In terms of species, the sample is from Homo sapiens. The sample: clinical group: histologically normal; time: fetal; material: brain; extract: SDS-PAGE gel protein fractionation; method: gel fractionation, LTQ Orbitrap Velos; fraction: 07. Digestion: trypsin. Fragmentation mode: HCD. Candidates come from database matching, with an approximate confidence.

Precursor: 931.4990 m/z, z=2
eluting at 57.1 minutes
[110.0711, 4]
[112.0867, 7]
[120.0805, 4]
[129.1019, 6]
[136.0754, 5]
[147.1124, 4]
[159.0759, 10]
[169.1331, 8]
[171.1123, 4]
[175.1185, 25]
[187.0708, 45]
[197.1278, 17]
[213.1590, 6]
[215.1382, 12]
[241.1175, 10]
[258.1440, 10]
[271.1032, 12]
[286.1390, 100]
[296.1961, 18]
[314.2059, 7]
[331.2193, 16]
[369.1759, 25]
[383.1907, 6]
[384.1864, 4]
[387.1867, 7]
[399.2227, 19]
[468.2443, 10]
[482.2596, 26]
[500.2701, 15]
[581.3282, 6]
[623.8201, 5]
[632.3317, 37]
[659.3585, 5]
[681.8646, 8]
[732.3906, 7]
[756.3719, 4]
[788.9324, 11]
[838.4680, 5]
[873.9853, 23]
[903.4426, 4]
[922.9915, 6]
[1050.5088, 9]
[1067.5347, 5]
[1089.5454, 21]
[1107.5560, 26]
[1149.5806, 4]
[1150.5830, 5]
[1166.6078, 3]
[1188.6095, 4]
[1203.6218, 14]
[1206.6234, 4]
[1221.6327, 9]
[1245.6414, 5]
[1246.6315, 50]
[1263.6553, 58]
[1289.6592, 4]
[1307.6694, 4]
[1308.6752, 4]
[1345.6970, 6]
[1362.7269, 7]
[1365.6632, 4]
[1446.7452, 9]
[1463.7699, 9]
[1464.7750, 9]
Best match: DAVITVPVFFNQAERR (confidence 99%)
Modifications: none
Formula: C84H132N24O24
Precursor mass error: -0.6 ppm
Intensity explained: 78%
From protein: Hypoxia up-regulated protein 1 (HYOU1, Q9Y4L1)
Organism: Homo sapiens
Order not fixed by the main ion series: F9-N11, Q12-E14
Identified fragments:
imm R-NH3: 112.0867
imm F: 120.0805
a(2): 159.0759
internal VP-CO: 169.1331
internal AV: 171.1123
y(1): 175.1185
b(2): 187.0708
internal VP: 197.1278
internal VI: 213.1590
internal IT: 215.1382
a(3): 258.1440
b(3): 286.1390
internal VPV: 296.1961
internal VIT: 314.2059
y(2): 331.2193
b(4): 399.2227
b(5)-H2O: 482.2596
b(5): 500.2701
b(6)-H2O: 581.3282
y(10)-NH3++: 623.8201
y(10)++: 632.3317
y(5): 659.3585
y(11)++: 681.8646
y(12)++: 732.3906
y(6)-NH3: 756.3719
y(13)++: 788.9324
y(14)++: 838.4680
y(15)++: 873.9853
y(7)-NH3: 903.4426
p-NH3++: 922.9915
y(8)-NH3: 1050.5088
y(8): 1067.5347
y(9)-NH3: 1149.5806
y(9)-NH3 iso1: 1150.5830
y(9): 1166.6078
y(10)-H2O: 1245.6414
y(10)-NH3: 1246.6315
y(10): 1263.6553
y(11)-NH3: 1345.6970
y(11): 1362.7269
y(12)-NH3: 1446.7452
y(12): 1463.7699
y(12) iso1: 1464.7750